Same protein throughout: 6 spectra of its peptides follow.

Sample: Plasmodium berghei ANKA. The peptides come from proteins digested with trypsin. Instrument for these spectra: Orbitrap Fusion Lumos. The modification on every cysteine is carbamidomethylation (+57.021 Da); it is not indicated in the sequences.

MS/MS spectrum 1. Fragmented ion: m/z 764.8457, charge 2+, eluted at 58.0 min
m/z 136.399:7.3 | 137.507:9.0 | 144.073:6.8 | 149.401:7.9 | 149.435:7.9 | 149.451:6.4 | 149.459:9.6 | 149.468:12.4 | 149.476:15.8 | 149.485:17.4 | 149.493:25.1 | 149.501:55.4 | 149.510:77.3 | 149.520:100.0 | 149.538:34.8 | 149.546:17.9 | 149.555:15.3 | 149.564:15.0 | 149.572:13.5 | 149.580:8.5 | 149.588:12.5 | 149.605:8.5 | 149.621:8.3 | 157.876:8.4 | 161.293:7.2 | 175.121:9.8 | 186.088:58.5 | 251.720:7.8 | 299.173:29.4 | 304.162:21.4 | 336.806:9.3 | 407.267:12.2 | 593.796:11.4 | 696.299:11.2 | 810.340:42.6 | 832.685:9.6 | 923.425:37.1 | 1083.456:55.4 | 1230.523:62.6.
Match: ANIFCINYNDER (prob. 99%)
Annotated peaks:
175.121 y1
186.088 b2
299.173 b3
304.162 y2
696.299 y5
810.340 y6
923.425 y7
1083.456 y8
1230.523 y9

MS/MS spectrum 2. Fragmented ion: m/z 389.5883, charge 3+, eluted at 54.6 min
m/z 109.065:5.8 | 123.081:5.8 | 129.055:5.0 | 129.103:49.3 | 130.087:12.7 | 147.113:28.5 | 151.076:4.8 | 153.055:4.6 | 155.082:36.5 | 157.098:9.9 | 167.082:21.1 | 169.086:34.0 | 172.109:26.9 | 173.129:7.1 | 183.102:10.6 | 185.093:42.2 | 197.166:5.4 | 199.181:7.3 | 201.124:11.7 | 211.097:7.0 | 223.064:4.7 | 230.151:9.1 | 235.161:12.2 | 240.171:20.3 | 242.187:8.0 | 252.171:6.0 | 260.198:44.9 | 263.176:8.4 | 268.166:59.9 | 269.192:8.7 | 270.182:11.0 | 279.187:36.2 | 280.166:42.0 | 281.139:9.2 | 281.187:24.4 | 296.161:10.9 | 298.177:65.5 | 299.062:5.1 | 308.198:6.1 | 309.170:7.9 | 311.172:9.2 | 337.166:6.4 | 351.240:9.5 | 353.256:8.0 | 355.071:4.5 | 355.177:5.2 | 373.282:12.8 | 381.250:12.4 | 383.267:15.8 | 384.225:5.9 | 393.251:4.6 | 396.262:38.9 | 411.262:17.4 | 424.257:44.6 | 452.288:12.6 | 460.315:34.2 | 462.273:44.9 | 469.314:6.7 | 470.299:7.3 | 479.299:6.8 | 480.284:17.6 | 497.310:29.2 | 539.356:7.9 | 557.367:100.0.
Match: TKPGILPSILK (prob. 99%)
Annotated peaks:
129.103 y1-H2O
130.087 y1-NH3
147.113 y1
230.151 b2
242.187 y2-H2O
260.198 y2
268.166 int. PGI
270.182 y5-H2O(2+)
279.187 y5(2+)
280.166 int. LPS-H2O
298.177 int. LPS
373.282 y3
381.250 int. PGIL
383.267 y7-H2O(2+)
384.225 b4
396.262 int. KPGI
411.262 int. ILPS
460.315 y4
469.314 y9(2+)
479.299 b5-H2O
480.284 b5-NH3
497.310 b5
539.356 y5-H2O
557.367 y5

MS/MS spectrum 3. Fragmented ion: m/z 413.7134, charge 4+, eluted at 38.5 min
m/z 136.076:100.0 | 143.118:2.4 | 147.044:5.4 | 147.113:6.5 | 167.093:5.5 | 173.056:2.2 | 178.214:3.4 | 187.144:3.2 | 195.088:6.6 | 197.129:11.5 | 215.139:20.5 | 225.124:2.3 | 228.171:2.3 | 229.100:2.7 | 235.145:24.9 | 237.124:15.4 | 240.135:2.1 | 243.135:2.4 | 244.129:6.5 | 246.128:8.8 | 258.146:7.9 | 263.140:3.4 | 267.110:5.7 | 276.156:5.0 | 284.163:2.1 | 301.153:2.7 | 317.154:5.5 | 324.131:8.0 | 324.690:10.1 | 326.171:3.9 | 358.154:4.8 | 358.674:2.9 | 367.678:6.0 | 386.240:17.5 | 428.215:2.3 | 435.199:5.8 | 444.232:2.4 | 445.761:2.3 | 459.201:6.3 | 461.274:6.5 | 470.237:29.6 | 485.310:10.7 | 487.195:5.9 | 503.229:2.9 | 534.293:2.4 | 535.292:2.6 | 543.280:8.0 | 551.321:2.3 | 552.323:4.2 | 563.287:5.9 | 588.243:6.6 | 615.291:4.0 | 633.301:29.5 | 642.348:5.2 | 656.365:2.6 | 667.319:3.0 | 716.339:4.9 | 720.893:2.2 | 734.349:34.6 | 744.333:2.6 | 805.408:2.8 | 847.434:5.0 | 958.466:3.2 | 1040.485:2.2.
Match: YVKDGIEITYGHEK (prob. 99%)
Annotated peaks:
136.076 imm. Y
147.113 y1
167.093 int. GH-CO
173.056 int. DG
187.144 int. IT-CO
195.088 int. GH
197.129 int. IT-H2O
215.139 int. IT
225.124 int. IE-H2O
228.171 int. VK
235.145 a2
243.135 int. IE
244.129 int. KD
258.146 y2-H2O
263.140 b2
267.110 int. HE
276.156 y2
301.153 int. KDG
317.154 y5(2+)
324.131 int. GHE
358.154 int. YGH
358.674 y6-H2O(2+)
367.678 y6(2+)
459.201 int. TYGH
470.237 y4
487.195 int. YGHE
535.292 a5
563.287 b5
615.291 y5-H2O
633.301 y5
716.339 y6-H2O
734.349 y6
805.408 b7
847.434 y7
958.466 y8-H2O

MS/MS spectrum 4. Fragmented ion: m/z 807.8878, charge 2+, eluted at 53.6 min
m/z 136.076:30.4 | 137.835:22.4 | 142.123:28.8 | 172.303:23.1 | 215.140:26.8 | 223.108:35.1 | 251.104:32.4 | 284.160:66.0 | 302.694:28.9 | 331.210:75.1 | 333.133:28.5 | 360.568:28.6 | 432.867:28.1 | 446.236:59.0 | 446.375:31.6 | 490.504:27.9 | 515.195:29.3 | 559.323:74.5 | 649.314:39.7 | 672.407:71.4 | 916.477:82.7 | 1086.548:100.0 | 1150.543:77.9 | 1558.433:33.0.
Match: LTSYSM(+15.99)DEIIDGVR (prob. 99%)
Annotated peaks:
136.076 imm. Y
215.140 b2
223.108 int. SY-CO
251.104 int. SY
284.160 b3-H2O
331.210 y3
446.236 y4
559.323 y5
672.407 y6
916.477 y8
1086.548 y10-CH4SO
1150.543 y10

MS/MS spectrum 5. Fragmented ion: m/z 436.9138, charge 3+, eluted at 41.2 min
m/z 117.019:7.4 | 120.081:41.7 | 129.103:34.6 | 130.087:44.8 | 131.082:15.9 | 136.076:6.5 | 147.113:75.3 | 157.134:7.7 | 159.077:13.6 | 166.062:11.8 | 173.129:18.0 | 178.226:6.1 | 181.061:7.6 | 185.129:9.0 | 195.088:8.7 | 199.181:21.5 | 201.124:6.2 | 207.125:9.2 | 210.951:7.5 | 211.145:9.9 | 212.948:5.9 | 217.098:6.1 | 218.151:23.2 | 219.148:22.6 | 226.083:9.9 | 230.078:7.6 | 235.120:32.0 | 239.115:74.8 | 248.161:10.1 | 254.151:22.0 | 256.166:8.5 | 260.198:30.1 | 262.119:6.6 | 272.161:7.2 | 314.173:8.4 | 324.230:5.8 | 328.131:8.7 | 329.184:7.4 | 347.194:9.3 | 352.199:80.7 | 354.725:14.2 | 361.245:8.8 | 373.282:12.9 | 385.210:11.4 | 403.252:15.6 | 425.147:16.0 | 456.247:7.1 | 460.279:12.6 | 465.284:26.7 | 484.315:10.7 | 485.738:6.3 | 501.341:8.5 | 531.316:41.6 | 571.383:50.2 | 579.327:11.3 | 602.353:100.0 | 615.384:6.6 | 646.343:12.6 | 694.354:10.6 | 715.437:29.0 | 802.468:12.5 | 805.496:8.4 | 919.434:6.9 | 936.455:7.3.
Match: THIINDNQLIK (prob. 99%)
Annotated peaks:
129.103 y1-H2O
130.087 y1-NH3
147.113 y1
239.115 b2
260.198 y2
352.199 b3
373.282 y3
456.247 int. IIND
465.284 b4
484.315 y4-NH3
501.341 y4
579.327 b5
615.384 y5
694.354 b6
919.434 b8-NH3
936.455 b8

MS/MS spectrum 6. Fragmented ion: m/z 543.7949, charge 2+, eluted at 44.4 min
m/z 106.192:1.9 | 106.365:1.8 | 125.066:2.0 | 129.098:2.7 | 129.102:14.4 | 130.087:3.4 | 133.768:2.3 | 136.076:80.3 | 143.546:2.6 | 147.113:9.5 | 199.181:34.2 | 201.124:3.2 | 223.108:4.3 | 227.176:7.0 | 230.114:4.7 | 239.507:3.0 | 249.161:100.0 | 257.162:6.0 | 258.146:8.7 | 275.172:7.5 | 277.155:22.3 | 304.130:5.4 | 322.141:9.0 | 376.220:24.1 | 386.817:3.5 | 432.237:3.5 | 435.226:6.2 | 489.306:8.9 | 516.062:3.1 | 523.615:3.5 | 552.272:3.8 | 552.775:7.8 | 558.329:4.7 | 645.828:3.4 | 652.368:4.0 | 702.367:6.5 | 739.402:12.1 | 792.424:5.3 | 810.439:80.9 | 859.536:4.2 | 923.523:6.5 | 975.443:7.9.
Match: YIASYITQK (prob. 99%)
Annotated peaks:
129.102 y1-H2O
130.087 y1-NH3
136.076 imm. Y
147.113 y1
230.114 int. TQ
249.161 a2
257.162 y2-H2O
258.146 y2-NH3
275.172 y2
277.155 b2
304.130 int. ASY-H2O
322.141 int. ASY
376.220 y3
435.226 b4
489.306 y4
652.368 y5
739.402 y6
792.424 y7-H2O
810.439 y7
923.523 y8

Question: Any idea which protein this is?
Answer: DNA polymerase (PBANKA_0613200, A0A509AH41).